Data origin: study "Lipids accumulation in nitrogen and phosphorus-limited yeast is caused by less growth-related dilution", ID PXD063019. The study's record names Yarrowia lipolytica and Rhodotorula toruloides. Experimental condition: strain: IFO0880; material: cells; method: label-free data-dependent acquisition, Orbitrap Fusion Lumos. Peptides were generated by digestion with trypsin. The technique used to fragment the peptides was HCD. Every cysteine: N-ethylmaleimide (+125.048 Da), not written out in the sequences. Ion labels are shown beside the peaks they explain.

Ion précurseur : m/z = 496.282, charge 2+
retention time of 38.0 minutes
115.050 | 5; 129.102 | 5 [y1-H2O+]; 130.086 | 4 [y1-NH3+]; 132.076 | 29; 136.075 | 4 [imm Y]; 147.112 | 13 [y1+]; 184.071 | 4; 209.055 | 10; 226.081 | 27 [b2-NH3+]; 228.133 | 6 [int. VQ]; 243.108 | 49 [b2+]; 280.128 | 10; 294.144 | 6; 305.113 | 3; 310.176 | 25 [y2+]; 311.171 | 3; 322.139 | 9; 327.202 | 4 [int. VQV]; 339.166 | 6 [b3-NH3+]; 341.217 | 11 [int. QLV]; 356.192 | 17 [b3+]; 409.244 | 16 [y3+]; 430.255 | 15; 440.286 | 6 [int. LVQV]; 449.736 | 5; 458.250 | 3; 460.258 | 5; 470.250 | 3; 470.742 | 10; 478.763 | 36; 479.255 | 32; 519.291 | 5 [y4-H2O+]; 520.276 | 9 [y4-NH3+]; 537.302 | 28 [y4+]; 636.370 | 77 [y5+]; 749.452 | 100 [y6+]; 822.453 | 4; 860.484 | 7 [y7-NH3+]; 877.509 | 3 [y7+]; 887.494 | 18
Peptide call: NQLVQVYK
Estimated probability: 99%
Formula: C45H74N12O13 | Calculated mass: 990.5498 Da | Share of listed intensity explained: 67% | Bonds covered: 7 of 7 | Measured neutral mass: 990.549 Da | Residues the ladder does not order: none